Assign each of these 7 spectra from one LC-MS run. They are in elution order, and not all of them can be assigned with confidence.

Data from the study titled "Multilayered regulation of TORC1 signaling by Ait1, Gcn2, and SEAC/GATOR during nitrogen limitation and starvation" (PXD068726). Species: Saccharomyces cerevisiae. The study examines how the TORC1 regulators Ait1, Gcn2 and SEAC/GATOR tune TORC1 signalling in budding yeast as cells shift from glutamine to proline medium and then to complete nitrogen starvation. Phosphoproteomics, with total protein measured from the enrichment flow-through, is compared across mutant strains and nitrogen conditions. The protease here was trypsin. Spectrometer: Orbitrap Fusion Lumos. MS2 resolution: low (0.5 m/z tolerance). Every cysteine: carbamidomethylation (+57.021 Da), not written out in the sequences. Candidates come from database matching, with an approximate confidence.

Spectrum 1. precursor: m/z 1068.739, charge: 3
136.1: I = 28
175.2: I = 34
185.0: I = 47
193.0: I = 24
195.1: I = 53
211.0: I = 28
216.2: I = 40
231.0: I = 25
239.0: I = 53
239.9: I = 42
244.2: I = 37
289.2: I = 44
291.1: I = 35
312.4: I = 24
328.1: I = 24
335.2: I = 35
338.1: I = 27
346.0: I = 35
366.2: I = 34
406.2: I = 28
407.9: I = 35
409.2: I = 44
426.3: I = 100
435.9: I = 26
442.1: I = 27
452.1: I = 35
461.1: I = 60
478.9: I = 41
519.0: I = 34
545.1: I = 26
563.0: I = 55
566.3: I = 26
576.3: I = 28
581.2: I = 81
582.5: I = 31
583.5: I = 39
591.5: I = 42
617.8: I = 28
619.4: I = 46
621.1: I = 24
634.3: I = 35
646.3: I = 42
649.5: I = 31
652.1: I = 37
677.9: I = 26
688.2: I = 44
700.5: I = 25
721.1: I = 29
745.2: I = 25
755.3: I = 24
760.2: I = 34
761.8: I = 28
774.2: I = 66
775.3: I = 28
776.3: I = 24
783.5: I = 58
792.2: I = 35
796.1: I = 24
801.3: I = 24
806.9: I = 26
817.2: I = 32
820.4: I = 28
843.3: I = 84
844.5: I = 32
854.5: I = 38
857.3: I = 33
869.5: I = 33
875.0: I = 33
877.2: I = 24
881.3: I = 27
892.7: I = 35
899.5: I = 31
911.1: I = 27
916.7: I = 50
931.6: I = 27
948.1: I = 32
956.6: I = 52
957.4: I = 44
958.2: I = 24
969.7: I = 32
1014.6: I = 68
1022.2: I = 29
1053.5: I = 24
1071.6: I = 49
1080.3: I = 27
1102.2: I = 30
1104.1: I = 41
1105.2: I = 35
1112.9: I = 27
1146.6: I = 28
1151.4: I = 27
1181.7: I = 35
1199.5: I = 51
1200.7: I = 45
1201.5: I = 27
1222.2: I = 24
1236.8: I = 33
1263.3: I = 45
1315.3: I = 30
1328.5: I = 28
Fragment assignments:
- y1 +R, 175.2
- y2 +N, 289.2
- y3 +H, 426.3
- y6 +SNF, 774.2
- b2 +HT, 239.0
- b4 +NV, 452.1
- b5 +E, 581.2
- b5++, 291.1
- b7 +GY, 801.3
- b10 +DDD, 1146.6
- y7-H3PO4, 843.3
- y9-NH3, 1151.4
- y10-H3PO4, 1199.5
- a2, 211.0
- imm. Y, 136.1
- y6 M+1, 775.3
- y7-H3PO4 M+1, 844.5
- y10-H3PO4 M+1, 1200.7
Putative peptide: HTNVEGYDDDDDDDANDENLS[Phospho]SNFHNR selected as M+1
Estimated confidence: likely
Also possible: HTNVEGYDDDDDDDANDENLSS[Phospho]NFHNR selected as M+1 (long shot)
The site of the modification is ambiguous.
Neutral mass: 3203.195 Da (M+1 peak)

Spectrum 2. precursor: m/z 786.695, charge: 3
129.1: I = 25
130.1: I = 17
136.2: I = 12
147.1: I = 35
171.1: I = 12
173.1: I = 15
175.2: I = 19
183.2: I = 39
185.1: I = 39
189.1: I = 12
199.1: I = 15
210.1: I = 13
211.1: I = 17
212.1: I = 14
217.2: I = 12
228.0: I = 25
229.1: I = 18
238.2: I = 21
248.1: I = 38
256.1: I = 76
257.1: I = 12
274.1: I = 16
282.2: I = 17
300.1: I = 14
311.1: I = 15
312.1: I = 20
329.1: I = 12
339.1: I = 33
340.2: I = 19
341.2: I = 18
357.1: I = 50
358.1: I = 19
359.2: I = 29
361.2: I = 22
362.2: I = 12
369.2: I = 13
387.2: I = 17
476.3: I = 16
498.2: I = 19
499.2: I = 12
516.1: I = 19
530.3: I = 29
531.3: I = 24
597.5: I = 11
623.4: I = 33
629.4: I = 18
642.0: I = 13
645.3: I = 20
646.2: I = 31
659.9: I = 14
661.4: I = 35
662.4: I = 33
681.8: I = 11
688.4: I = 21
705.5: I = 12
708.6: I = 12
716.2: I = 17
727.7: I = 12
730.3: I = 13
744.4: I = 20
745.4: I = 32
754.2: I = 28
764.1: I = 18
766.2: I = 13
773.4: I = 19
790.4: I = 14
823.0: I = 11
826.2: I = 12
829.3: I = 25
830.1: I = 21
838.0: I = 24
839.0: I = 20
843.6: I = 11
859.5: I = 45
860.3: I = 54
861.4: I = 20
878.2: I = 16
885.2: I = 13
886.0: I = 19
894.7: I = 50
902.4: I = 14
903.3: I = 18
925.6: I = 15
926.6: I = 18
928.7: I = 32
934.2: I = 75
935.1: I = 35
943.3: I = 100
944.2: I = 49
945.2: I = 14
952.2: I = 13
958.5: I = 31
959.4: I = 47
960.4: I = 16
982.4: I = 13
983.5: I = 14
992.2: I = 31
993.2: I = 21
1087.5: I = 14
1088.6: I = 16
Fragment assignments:
- y1 +K, 147.1
- y2 +T, 248.1
- y3 +L, 361.2
- y4 +D, 476.3
- y6 +GQ, 661.4
- y7 +E, 790.4
- y8 +L, 903.3
- y12++, 681.8
- y17++, 992.2
- b2 +DG, 173.1
- b3 +T, 274.1
- b13++, 727.7
- y1-H2O, 129.1
- y16-H3PO4++, 894.7
- b3-H2O, 256.1
- b4-H2O, 357.1
- y14-H3PO4++ or y7-NH3, 773.4
- y16++ or y17-H3PO4++, 943.3
Putative peptide: DGTTPLES[Phospho]NRESSLEGQDLTK selected as M+1
Estimated confidence: toss-up
Also possible: DGTTPLESNRES[Phospho]SLEGQDLTK selected as M+1 (long shot); DGTTPLESNRESS[Phospho]LEGQDLTK selected as M+1 (long shot)
The site of the modification is ambiguous.
Neutral mass: 2357.063 Da (M+1 peak)

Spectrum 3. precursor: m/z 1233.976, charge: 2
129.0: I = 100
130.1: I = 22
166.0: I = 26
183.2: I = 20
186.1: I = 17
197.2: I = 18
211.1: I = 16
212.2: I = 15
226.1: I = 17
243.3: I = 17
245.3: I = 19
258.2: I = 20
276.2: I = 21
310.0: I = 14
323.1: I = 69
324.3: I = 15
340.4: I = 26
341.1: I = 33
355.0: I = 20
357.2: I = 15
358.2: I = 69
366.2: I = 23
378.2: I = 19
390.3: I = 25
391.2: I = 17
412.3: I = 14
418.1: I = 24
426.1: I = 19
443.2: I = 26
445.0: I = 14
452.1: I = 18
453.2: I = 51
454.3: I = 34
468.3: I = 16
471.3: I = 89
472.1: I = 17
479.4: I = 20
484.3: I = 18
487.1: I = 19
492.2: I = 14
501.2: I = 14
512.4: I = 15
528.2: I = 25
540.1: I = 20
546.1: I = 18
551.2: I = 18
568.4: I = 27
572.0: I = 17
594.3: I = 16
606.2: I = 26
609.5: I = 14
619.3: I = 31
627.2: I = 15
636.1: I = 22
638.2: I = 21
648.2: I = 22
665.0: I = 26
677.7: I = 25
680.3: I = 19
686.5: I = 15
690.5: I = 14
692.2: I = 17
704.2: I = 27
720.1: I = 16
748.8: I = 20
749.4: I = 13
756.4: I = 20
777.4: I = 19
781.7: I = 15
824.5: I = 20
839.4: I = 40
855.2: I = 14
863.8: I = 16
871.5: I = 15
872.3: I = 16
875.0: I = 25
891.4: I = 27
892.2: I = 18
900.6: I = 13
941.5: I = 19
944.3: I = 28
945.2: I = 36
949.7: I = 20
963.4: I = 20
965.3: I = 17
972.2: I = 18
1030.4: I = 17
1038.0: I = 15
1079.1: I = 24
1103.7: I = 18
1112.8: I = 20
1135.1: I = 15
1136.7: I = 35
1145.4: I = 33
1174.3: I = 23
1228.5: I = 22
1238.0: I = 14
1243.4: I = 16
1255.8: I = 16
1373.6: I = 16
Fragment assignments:
- y2 +EK, 276.2
- y3 +N, 390.3
- y5 +EE, 648.2
- y6 +E, 777.4
- b3 +DNK, 358.2
- b4 +L, 471.3
- b5 +P, 568.4
- y1-H2O, 129.0
- y2-H2O, 258.2
- y10-H3PO4, 1243.4
- b3-NH3, 341.1
- b4-H2O, 453.2
- a4, 443.2
Putative peptide: DNKLPLSNENDS[Phospho]S[Phospho]DEEENEK selected as M+1
Estimated confidence: toss-up
Also possible: DNKLPLS[Phospho]NENDSS[Phospho]DEEENEK selected as M+1 (long shot); DNKLPLS[Phospho]NENDS[Phospho]SDEEENEK selected as M+1 (long shot)
The site of the modification is ambiguous.
Neutral mass: 2465.937 Da (M+1 peak)

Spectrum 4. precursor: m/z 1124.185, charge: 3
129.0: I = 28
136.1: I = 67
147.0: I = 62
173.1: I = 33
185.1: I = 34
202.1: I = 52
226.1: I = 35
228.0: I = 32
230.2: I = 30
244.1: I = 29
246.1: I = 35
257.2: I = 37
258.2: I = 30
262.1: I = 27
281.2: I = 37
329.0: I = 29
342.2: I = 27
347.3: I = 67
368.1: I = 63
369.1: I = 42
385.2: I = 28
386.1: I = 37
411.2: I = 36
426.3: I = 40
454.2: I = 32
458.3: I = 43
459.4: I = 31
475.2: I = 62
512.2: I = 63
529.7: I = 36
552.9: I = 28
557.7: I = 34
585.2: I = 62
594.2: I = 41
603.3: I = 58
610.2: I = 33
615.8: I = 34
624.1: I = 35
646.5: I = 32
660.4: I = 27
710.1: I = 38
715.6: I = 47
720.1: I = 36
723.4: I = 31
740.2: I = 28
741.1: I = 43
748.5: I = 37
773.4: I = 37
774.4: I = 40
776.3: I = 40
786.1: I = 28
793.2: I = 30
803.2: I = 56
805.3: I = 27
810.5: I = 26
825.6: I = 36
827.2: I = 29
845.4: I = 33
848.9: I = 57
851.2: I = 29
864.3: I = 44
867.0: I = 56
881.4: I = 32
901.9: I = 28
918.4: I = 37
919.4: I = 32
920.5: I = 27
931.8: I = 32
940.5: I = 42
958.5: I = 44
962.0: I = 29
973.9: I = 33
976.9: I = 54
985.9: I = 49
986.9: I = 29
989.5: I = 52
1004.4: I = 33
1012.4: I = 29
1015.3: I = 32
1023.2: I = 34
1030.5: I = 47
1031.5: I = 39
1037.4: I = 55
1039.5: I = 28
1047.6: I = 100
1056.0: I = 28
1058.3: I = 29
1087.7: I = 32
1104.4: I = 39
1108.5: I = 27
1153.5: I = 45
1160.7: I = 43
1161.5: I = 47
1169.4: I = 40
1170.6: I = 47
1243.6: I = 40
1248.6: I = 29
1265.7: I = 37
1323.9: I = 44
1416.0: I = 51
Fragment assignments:
- y1 +K, 147.0
- y2 +V, 246.1
- y3 +T, 347.3
- y4 +Q, 475.2
- y5 +Q, 603.3
- y7 +SI, 803.2
- y8 +D, 918.4
- y9 +E, 1047.6
- y10 +L, 1160.7
- y16++, 881.4
- y17++ +T, 931.8
- y21++, 1170.6
- b2 +IN, 228.0
- b3 +N, 342.2
- b10, 1030.5
- b15++, 805.3
- y1-H2O, 129.0
- b10-H2O, 1012.4
- imm. Y, 136.1
- b10 M+1, 1031.5
Putative peptide: INNSGSNNNDNSNYTQSPSNSLEDSIQQTVK selected as M+1
Estimated confidence: near certain
PTMs: none
Molecular formula: C134H213N43O59
Neutral mass: 3369.533 Da (M+1 peak)

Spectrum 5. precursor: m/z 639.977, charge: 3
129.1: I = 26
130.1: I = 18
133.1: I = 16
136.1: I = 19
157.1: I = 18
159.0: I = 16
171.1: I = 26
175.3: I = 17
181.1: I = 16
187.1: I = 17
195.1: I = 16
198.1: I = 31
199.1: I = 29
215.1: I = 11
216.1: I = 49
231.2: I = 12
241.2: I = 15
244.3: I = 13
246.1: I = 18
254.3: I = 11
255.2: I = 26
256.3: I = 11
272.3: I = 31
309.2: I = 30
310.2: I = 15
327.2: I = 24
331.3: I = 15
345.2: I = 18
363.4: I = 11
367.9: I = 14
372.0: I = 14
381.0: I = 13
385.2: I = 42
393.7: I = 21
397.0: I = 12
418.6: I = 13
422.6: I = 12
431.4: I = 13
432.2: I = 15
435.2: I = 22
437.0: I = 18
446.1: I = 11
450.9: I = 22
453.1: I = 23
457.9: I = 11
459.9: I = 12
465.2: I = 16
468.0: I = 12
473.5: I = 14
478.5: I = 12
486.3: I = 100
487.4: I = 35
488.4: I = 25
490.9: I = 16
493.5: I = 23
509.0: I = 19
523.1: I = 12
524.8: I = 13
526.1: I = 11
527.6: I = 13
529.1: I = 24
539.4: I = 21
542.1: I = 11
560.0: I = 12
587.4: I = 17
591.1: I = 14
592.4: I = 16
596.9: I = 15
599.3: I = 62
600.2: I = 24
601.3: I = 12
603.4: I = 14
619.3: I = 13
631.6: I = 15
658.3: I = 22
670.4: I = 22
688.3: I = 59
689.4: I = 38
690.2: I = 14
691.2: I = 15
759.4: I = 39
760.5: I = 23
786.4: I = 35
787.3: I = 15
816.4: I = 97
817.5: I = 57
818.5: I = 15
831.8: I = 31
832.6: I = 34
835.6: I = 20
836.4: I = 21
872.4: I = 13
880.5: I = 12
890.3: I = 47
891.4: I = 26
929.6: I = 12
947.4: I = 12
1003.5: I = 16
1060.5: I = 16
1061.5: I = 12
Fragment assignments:
- y1 +R, 175.3
- y2 +P, 272.3
- y3 +L, 385.2
- y4 +T, 486.3
- y5 +L, 599.3
- y6 +C, 759.4
- y7 +G, 816.4
- y8 +L, 929.6
- y8++, 465.2
- y14++, 831.8
- b4, 453.1
- b8-H3PO4, 890.3
- b10-H3PO4, 1060.5
- b2-H3PO4 or y1-H2O, 157.1
- y2-NH3 or b2, 255.2
- imm. Y, 136.1
- y4 M+1, 487.4
- y5 M+1, 600.2
- y6 M+1, 760.5
- y7 M+1, 817.5
- b8-H3PO4 M+1, 891.4
- b10-H3PO4 M+1, 1061.5
Putative peptide: SS[Phospho]PTRYSELGCLTLPR selected as M+1
Estimated confidence: toss-up
Also possible: S[Phospho]SPTRYSELGCLTLPR selected as M+1 (long shot); SSPTRYS[Phospho]ELGCLTLPR selected as M+1 (long shot)
The site of the modification is ambiguous.
Neutral mass: 1916.909 Da (M+1 peak)

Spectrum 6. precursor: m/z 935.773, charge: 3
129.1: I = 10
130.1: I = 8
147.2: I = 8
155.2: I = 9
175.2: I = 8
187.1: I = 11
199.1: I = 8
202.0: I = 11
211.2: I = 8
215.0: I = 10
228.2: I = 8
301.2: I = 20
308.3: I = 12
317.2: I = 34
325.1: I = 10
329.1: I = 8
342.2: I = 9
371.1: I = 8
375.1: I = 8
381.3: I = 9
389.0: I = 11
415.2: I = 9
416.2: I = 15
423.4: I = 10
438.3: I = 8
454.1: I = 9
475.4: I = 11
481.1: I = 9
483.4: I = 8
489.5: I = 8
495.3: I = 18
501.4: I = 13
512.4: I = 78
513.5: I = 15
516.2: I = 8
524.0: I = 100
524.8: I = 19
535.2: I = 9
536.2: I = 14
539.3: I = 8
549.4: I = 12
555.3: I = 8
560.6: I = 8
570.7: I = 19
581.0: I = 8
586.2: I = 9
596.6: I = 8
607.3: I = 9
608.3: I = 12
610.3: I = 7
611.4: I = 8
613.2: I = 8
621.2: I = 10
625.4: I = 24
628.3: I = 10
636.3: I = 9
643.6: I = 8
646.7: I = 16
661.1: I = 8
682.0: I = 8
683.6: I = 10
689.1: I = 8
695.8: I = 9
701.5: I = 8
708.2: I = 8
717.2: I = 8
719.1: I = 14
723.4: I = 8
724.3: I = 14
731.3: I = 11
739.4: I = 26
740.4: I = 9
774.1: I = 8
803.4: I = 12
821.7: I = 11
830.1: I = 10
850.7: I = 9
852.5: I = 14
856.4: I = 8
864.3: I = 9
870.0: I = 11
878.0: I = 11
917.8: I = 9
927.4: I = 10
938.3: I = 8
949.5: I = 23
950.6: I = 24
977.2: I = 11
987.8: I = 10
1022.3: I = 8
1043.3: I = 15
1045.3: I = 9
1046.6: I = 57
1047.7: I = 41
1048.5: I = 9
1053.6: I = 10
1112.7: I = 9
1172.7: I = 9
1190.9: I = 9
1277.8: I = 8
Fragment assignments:
- y1 +K, 147.2
- y3 +GP, 301.2
- y4 +N, 415.2
- y5 +P, 512.4
- y6 +L, 625.4
- y7 +N, 739.4
- y8 +L, 852.5
- y9 +P, 949.5
- y9++, 475.4
- y10 +P, 1046.6
- y10++, 524.0
- b3 +SND, 317.2
- b4 +V, 416.2
- b14++, 724.3
- y5-NH3, 495.3
- y6-NH3, 608.3
- y12-H3PO4, 1172.7
- b6-NH3, 628.3
- y5 M+1, 513.5
- y10 M+1, 1047.7
Putative peptide: SNDVQTIGNTSNTDSGS[Phospho]PPLNLPNGPK selected as M+1
Estimated confidence: long shot
Also possible: SNDVQTIGNTS[Phospho]NTDSGSPPLNLPNGPK selected as M+1 (long shot); SNDVQTIGNT[Phospho]SNTDSGSPPLNLPNGPK selected as M+1 (long shot); SNDVQTIGNTSNT[Phospho]DSGSPPLNLPNGPK selected as M+1 (long shot)
The site of the modification is ambiguous.
Neutral mass: 2804.297 Da (M+1 peak)

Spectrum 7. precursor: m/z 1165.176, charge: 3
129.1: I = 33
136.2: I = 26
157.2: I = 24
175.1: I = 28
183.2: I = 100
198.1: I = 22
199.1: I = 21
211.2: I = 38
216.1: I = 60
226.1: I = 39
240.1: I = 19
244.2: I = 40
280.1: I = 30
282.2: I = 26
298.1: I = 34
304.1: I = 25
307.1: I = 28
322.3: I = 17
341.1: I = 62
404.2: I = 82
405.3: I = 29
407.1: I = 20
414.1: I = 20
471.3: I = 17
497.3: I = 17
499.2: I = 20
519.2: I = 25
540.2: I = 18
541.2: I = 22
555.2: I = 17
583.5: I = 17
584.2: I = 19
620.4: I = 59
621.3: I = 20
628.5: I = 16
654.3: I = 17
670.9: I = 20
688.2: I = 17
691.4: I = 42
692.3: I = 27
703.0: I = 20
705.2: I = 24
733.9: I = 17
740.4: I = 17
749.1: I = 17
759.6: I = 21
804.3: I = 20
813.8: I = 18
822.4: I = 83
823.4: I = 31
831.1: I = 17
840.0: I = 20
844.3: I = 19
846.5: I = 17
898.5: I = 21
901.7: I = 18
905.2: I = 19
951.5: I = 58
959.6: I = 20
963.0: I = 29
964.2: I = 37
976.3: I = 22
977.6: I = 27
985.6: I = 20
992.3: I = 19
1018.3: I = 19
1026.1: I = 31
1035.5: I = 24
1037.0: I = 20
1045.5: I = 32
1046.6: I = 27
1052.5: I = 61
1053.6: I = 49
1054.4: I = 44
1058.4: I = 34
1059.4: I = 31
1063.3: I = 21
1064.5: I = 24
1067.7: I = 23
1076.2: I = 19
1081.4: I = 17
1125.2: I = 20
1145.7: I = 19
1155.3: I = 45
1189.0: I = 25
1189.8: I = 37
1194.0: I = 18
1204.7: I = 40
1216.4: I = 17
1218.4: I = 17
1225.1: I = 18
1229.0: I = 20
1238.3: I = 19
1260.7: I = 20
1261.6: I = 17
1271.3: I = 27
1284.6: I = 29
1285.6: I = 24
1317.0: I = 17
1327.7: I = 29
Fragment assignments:
- y1 +R, 175.1
- y4 +ASA, 404.2
- y5 +D, 519.2
- y6 +T, 620.4
- y7 +A, 691.4
- y8 +M, 822.4
- y9 +E, 951.5
- y10 +T, 1052.5
- y22++, 1238.3
- b2 +NE, 244.2
- b3 +P, 341.1
- y10-NH3, 1035.5
- y12-H3PO4, 1284.6
- y21-H3PO4++, 1145.7
- y22-H3PO4++, 1189.0
- b2-H2O, 226.1
- a2, 216.1
- imm. Y, 136.2
- y4 M+1, 405.3
- y6 M+1, 621.3
- y8 M+1, 823.4
- y10 M+1, 1053.6
- y12-H3PO4 M+1, 1285.6
Putative peptide: NEPISNSLYSAIKDNEDGYS[Phospho]YTEMATDASAR selected as M+1
Estimated confidence: likely
Also possible: NEPISNSLYS[Phospho]AIKDNEDGYSYTEMATDASAR selected as M+1 (long shot)
The site of the modification is ambiguous.
Neutral mass: 3492.506 Da (M+1 peak)